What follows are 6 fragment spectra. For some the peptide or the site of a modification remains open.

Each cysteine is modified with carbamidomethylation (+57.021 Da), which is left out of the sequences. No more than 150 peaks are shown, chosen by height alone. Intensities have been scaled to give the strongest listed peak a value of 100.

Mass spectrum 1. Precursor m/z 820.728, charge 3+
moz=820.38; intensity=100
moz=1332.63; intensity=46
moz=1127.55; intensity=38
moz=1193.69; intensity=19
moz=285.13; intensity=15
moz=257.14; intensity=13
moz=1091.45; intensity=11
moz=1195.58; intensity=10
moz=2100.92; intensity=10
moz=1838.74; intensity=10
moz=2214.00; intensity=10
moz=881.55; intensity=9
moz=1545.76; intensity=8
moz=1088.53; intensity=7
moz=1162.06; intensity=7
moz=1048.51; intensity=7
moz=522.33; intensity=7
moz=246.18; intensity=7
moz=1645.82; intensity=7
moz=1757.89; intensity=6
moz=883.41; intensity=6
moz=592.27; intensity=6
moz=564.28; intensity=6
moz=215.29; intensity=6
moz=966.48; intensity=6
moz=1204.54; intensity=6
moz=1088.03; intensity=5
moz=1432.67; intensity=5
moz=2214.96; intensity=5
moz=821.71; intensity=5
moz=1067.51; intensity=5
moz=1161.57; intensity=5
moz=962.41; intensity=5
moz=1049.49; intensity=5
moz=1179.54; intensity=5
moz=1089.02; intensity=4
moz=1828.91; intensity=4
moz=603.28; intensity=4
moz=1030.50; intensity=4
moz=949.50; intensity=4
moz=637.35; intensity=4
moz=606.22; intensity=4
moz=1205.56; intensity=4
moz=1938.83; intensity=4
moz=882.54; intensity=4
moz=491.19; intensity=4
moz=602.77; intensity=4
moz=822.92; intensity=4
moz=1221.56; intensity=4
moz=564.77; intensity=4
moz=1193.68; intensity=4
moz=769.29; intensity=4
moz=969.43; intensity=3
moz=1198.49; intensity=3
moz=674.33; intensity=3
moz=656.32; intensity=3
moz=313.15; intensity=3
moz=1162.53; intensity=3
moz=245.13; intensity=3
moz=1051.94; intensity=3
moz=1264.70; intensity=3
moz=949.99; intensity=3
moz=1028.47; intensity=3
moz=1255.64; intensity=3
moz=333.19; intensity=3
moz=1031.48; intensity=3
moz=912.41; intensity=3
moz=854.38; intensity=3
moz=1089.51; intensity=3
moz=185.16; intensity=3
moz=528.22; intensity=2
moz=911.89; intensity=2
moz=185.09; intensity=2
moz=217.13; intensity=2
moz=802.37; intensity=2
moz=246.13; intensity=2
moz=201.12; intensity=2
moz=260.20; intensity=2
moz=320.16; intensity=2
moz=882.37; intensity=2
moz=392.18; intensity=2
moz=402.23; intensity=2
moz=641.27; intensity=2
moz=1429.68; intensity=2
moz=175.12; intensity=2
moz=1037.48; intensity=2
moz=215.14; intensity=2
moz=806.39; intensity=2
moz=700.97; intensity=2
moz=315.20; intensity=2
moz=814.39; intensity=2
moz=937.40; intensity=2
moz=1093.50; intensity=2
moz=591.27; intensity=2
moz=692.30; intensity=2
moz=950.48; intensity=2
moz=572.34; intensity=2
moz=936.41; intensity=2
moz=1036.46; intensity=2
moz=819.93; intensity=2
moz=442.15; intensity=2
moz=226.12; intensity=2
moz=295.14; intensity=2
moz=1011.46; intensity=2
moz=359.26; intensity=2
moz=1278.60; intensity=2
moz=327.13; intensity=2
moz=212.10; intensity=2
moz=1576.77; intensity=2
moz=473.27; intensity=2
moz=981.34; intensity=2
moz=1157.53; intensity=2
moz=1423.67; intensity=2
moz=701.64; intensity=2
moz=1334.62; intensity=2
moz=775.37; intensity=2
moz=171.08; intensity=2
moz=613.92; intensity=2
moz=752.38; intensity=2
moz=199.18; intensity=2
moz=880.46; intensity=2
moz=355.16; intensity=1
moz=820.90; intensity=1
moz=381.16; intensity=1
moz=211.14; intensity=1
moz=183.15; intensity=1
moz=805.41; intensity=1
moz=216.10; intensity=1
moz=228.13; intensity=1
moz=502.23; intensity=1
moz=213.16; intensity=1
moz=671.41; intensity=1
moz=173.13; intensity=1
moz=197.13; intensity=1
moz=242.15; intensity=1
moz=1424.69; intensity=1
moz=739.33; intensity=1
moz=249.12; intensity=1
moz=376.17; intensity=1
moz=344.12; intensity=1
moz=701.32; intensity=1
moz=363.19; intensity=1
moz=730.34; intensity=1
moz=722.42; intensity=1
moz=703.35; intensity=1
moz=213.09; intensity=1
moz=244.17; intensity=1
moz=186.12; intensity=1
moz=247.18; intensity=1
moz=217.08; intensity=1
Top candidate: HFNEYRDELKPFMDDYLVK at M+1
Confidence: 90%
Monoisotopic mass: 2458.1627 Da
Matched intensity: 37%
Assignments: 185.16 [LV-CO internal]; 213.16 [LV internal]; 217.13 [PF-CO internal]; 245.13 [PF internal]; 246.18 [y2+]; 247.18 [y2+ iso1]; 257.14 [a2+]; 285.13 [b2+]; 359.26 [y3+]; 376.17 [PFM internal]; 381.16 [b3-H2O+]; 392.18 [DYL internal]; 522.33 [y4+]; 528.22 [b4+]; 564.28 [y9++]; 602.77 [b9++]; 603.28 [b9++ iso1]; 606.22 [PFMDD internal]; 637.35 [y5+]; 752.38 [y6+]; 769.29 [PFMDDY internal]; 814.39 [prec-H2O+++]; 962.41 [b7+]; 966.48 [y15++]; 969.43 [b15++]; 1030.50 [y8+]; 1088.03 [y17++]; 1088.53 [y17++ iso1]; 1091.45 [b8+]; 1127.55 [y9+]; 1161.57 [y18++]; 1204.54 [b9+]; 1255.64 [y10+]; 1332.63 [b10+]; 1429.68 [b11+]; 1576.77 [b12+]; 2100.92 [b16+]; 2214.00 [b17+]

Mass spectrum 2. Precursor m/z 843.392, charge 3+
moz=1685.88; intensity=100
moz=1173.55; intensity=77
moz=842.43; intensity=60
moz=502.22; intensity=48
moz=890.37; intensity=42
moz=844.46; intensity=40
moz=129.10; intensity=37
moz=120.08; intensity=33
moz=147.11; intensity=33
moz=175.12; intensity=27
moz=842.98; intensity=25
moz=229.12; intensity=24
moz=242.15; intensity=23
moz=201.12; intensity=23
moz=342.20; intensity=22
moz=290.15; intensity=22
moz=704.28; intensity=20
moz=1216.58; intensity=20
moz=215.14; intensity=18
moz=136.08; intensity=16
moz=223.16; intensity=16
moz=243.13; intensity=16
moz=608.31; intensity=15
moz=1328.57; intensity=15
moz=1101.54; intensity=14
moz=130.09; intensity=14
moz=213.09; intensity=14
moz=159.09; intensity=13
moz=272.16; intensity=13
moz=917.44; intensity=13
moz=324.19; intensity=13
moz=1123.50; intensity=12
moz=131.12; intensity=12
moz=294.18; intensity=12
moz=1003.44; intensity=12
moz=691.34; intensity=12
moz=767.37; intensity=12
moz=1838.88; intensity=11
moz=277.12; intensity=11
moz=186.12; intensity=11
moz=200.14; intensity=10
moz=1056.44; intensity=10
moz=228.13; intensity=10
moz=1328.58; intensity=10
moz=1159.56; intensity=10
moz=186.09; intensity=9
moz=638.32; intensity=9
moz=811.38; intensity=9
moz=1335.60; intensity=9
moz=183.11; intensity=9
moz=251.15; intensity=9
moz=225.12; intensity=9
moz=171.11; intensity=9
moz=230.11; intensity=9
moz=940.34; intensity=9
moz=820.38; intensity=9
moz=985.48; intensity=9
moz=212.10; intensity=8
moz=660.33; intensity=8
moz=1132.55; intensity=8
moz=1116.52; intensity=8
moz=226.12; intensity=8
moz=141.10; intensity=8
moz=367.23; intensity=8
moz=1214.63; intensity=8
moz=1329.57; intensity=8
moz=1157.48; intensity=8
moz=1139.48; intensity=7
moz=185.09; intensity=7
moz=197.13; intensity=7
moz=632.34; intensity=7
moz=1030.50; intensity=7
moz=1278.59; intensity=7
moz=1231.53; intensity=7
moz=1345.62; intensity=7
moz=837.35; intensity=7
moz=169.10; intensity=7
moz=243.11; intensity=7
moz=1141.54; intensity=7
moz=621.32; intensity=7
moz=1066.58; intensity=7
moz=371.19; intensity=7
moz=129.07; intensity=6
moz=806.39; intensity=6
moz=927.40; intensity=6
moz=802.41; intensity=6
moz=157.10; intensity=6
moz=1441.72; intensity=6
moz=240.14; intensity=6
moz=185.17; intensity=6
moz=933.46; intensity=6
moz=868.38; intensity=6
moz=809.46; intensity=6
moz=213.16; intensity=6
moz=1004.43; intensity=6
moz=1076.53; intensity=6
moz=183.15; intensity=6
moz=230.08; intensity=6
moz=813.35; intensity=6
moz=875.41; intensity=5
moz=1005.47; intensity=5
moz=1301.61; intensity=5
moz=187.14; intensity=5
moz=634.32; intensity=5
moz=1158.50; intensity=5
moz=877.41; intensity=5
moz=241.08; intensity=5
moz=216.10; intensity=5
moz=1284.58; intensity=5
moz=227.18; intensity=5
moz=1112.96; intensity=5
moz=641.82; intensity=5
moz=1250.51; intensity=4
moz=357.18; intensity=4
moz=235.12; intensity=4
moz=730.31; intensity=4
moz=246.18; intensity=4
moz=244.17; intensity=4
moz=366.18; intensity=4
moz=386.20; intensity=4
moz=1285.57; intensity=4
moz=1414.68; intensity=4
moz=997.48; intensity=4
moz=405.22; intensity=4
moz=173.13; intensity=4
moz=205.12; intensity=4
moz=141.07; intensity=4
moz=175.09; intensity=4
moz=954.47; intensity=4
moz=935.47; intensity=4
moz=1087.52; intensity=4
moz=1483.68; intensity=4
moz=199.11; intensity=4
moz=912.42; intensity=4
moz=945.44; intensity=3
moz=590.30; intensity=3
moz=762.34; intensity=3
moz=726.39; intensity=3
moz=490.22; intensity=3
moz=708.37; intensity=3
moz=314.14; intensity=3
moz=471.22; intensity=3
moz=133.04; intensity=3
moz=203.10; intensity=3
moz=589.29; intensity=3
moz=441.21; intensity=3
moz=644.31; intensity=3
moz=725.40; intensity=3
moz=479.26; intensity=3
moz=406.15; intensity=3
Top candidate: unassigned

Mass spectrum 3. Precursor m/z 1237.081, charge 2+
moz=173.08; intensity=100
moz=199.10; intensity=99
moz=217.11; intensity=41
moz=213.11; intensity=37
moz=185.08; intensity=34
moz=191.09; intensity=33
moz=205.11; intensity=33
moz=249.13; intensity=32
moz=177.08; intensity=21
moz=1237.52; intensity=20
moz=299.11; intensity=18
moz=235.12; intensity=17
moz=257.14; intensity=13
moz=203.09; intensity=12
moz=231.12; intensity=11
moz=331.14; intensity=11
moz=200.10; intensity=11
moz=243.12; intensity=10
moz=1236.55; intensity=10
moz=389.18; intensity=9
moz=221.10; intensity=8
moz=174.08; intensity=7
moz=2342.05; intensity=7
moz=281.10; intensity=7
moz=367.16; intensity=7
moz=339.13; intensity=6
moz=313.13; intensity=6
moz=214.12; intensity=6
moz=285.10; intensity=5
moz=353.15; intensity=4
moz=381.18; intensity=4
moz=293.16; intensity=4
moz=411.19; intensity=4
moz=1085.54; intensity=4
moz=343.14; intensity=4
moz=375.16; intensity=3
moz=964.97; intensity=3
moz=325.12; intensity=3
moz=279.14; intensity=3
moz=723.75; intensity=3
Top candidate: none found

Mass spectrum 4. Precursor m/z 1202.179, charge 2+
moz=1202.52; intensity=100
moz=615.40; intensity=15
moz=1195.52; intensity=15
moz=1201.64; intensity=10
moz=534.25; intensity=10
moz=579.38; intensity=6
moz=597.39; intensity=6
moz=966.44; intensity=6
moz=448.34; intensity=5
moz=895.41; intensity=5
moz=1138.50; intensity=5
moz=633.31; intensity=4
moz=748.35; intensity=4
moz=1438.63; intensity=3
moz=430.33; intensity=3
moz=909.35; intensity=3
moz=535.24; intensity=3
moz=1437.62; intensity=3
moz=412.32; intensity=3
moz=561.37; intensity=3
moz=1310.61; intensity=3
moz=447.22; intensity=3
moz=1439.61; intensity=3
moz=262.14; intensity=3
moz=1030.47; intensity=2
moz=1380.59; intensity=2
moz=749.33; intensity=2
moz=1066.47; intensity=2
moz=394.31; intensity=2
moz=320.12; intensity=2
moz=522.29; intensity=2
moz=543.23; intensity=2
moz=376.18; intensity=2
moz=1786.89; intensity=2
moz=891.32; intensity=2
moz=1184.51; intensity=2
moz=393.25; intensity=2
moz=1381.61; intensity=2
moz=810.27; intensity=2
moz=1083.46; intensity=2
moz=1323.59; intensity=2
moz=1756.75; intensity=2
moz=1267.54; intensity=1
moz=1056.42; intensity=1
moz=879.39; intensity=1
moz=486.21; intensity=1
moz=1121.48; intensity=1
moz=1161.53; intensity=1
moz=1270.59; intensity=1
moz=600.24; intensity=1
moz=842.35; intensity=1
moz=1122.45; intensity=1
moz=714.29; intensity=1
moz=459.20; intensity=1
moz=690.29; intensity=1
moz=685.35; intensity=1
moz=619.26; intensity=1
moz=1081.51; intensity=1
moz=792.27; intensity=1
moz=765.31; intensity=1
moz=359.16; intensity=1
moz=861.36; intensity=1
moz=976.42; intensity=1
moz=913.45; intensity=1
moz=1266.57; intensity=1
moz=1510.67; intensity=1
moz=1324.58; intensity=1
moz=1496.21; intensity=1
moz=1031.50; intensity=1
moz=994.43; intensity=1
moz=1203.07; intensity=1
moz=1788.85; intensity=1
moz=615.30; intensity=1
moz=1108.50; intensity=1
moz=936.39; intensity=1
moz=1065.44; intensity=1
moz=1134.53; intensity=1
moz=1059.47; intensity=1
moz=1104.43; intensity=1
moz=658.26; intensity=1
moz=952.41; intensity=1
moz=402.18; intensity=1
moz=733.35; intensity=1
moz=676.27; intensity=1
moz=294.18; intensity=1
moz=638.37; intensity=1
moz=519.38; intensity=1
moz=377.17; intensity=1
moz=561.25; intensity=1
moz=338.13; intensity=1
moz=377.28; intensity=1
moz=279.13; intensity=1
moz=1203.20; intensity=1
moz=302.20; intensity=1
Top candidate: none found

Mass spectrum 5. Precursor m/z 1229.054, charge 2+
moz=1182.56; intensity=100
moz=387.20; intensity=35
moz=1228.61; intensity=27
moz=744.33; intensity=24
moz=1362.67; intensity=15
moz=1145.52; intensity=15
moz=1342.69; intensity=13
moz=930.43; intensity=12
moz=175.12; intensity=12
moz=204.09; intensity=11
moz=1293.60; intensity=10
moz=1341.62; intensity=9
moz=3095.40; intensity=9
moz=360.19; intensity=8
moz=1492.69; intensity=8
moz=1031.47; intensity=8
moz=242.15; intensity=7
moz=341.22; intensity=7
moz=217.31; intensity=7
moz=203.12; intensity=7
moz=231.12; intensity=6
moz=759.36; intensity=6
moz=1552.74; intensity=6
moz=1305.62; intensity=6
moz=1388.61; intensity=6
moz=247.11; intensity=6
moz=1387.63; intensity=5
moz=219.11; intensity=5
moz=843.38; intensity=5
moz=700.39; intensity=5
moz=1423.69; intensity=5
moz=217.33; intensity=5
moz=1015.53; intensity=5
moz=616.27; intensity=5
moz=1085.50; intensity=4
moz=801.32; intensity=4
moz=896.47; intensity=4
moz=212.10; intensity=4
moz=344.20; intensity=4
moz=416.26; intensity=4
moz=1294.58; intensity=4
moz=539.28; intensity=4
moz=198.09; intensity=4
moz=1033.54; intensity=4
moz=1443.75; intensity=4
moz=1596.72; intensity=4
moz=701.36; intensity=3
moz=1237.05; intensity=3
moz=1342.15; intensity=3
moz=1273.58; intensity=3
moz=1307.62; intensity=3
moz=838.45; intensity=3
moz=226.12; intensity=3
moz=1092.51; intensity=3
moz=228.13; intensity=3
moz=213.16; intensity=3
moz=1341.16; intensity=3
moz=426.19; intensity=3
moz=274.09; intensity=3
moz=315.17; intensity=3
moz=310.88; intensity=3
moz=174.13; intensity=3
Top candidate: not identified

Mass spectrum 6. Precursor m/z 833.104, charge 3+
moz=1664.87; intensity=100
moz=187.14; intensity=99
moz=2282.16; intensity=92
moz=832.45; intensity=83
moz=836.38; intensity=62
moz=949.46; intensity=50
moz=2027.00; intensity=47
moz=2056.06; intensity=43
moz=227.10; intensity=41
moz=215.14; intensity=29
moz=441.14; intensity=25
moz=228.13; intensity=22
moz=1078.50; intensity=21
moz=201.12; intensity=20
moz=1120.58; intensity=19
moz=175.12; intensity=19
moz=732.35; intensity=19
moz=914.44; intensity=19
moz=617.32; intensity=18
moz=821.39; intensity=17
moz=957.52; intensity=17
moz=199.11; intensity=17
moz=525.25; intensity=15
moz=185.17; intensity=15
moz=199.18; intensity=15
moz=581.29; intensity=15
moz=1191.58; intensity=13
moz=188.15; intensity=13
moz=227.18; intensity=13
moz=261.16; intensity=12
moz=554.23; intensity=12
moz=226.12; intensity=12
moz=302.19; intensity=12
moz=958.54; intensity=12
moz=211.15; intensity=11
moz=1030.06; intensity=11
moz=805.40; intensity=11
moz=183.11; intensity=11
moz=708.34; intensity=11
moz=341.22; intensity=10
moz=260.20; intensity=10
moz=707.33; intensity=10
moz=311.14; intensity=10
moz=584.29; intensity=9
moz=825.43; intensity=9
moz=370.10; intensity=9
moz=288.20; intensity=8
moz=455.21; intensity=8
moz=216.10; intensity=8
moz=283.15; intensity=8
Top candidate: none found

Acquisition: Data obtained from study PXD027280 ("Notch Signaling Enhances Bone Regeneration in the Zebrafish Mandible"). The sample originates from Danio rerio. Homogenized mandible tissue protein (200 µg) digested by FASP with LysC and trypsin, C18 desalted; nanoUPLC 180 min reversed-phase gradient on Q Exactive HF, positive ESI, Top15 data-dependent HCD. Proteins were cut into peptides with trypsin. The spectra were recorded on Q Exactive HF. Charge deconvolution was applied to those fragments whose charge was readable.